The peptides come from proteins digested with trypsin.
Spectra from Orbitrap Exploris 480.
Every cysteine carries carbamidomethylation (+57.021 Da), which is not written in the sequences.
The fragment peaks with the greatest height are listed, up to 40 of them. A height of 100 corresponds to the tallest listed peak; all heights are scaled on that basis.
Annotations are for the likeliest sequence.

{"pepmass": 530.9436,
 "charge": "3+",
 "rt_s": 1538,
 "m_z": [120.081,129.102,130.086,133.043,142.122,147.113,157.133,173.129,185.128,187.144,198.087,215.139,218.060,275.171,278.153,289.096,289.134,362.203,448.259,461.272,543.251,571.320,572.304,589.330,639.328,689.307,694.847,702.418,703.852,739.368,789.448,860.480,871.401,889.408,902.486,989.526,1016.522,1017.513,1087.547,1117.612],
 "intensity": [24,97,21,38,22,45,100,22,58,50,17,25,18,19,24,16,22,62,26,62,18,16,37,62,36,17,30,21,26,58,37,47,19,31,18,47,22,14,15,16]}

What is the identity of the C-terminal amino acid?
Residue: lysine (K).

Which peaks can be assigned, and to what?
| m/z | ion |
|---|---|
| 147.11 | y1 +K |
| 275.17 | y3 +GA |
| 362.20 | y4 +S |
| 461.27 | y5 +V |
| 589.33 | y6 +Q |
| 702.42 | y7 +I |
| 789.45 | y8 +S |
| 860.48 | y9 +A |
| 989.53 | y10 +E |
| 1117.61 | y11 +K |
| 639.33 | y12^2 +C |
| 703.85 | y13^2 +E |
| 739.37 | y14^2 +A |
| 185.13 | b2 +LA |
| 889.41 | b8 |
| 129.10 | y1-H2O |
| 130.09 | y1-NH3 |
| 571.32 | y6-H2O |
| 572.30 | y6-NH3 |
| 694.85 | y13-H2O^2 |
| 871.40 | b8-H2O |
| 157.13 | a2 |
| 289.13 | int CK |
| 133.04 | imm(C(cam)) |

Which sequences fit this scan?
LAECKEASIQVSGAK
Assignment confidence: almost certain, 99%

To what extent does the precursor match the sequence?
The calculated m/z is 530.9434, so the error is +0.4 ppm.

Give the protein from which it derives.
Si:ch1073-126c3.2 (si:ch1073-126c3.2, A0A8P4G905), residues 178 to 192.

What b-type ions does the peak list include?
b2 and b8.

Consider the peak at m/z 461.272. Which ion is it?
m/z: 461.272 | Ion: y5 | Description: the last 5 residues (VSGAK), charge 1+